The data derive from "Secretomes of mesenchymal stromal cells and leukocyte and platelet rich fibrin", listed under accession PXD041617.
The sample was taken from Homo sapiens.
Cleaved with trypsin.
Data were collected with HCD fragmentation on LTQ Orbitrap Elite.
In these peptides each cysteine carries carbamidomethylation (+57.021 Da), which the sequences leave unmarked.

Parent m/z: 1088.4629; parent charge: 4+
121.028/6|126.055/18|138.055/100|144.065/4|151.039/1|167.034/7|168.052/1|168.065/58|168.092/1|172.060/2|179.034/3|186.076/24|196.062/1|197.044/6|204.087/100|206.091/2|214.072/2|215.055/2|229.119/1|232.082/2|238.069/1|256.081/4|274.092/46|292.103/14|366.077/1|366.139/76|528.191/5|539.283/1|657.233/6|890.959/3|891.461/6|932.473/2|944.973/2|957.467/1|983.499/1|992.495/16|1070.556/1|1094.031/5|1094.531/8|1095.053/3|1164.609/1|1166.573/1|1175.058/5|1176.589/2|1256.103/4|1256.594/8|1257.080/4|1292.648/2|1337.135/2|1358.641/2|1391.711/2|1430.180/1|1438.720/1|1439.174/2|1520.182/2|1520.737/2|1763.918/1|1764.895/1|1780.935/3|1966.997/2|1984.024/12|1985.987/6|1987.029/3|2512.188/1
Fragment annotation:
138.055: oxonium HexNAc fragment
204.087: oxonium HexNAc
366.139: oxonium HexHexNAc
168.065: oxonium HexNAc-2H2O
274.092: oxonium NeuAc-H2O
186.076: oxonium HexNAc-H2O
992.495: Y1++
292.103: oxonium NeuAc
1984.024: Y1
1094.531: Y2++ 13C
1256.594: Y4++ 13C
657.233: oxonium HexHexNAcNeuAc
891.461: Y0++ 13C
1175.058: Y3++
528.191: oxonium Hex2HexNAc
1094.031: Y2++
1256.103: Y4++
144.065: oxonium HexNAc fragment
890.959: Y0++
1780.935: Y0
1520.737: b13
1337.135: Y5++
1292.648: b11
1391.711: b12
1164.609: b10
539.283: b5-H2O
229.119: b2
Ranking:
* DLQSLEDILHQVEN[Glycan:HexNAc5Hex6NeuAc2]K, fairly high, 90%
Mass error: +4.0 ppm | Share of listed intensity explained: 83% | Cleavages seen: 5 of 14 | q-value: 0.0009 | Protein match: Fibrinogen gamma chain (FGG, P02679) | Species: Homo sapiens | Order not shown by the fragments: D1-L2, Q3-H10, N14-K15